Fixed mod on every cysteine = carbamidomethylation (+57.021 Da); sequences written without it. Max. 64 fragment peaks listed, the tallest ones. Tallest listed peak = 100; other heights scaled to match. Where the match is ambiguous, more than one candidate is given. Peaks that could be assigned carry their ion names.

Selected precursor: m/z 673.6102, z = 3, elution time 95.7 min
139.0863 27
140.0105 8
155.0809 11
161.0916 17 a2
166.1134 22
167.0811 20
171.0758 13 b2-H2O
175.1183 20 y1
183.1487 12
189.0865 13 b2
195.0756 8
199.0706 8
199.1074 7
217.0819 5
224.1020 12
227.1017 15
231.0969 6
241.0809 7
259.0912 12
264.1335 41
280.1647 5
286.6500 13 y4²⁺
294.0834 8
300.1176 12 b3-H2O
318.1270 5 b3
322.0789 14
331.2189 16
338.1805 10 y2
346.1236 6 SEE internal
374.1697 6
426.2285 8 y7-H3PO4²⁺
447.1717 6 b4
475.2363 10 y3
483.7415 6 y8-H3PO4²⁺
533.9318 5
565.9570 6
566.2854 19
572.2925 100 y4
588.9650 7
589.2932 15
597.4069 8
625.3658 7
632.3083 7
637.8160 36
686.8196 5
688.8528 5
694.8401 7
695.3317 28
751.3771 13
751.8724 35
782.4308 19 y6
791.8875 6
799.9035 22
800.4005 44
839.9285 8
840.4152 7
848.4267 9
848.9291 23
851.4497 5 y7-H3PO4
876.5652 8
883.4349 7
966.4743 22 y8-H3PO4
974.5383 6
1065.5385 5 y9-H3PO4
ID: TSEELT[Phospho]DVDS[Phospho]PLPHYR
Est. probability: 98%
Mods: phosphorylation on T6 and phosphorylation on S10 | Precursor neutral mass: 2017.809 Da

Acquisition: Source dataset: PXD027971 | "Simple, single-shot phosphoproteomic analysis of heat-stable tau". The study's record names Macaca mulatta and Rattus norvegicus. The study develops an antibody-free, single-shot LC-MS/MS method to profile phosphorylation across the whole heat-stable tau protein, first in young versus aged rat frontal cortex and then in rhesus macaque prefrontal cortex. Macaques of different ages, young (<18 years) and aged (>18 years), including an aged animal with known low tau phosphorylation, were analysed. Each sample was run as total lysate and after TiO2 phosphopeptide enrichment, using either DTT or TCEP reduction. Recorded for this sample: material: dorsolateral prefrontal cortex; time: 28.6 years of age; age group: aged; extract: heat-stable fraction, TiO2 phosphopeptide enrichment. Cleaved with trypsin. These spectra were measured on Q Exactive.